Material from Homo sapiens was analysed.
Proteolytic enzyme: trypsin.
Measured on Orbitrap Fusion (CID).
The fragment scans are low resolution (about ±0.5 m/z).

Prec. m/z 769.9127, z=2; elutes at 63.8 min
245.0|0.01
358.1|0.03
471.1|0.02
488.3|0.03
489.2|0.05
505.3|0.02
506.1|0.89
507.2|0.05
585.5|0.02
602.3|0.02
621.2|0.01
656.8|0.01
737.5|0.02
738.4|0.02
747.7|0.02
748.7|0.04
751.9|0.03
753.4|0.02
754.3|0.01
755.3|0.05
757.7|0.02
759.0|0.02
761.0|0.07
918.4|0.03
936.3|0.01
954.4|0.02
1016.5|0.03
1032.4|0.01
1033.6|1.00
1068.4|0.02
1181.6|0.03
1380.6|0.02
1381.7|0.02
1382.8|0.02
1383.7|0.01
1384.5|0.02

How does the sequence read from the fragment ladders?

For precursor m/z 769.9127 and charge 2+: neutral mass 1537.811 Da.

Starting from water plus a proton (19.018), the y series reads from the C-terminus:
y? 506.1: +487.1 = unidentified residues
y? 1068.4: +562.3 = unidentified residues
y? 1181.6: +113.2 = L/I
Last y -> MH+ (whole peptide): 357.2 = Q with the terminal +229.16

b series read N-terminus first; origin at a proton (1.007):
b1 358.1: +357.1 = Q with the terminal +229.16
b2 471.1: +113.0 = L/I
b3 585.5: +114.4 = N
b? 755.3: +169.8 = maybe A + V, or G + L/I; order not shown
b? 918.4: +163.1 = Y
b? 1033.6: +115.2 = D
Difference between MH+ less water and the last b ion: 487.2 = unidentified residues

So far the sequence reads [+229.1629]-QLN{169.8}YD{487.1}, with masses in place of the unread parts. Any L could be I.

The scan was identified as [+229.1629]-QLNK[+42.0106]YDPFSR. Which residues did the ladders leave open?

K[+42.0106] weighs 170.106, for the gap of 169.8.
PFSR weighs 487.254, for the gap of 487.1.
Calculated mass 1537.809 Da; observed 1537.811 Da.

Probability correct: 0.99
Ions assigned: 1033.6 b6; 506.1 y4; 761.0 p-H2O 2+; 489.2 y4-NH3; 507.2 y4 isotope; 755.3 b4; 918.4 b5; 1016.5 b6-NH3; 358.1 b1; 488.3 y4-H2O; 1181.6 y9; 585.5 b3; 737.5 b4-H2O; 471.1 b2; 1068.4 y8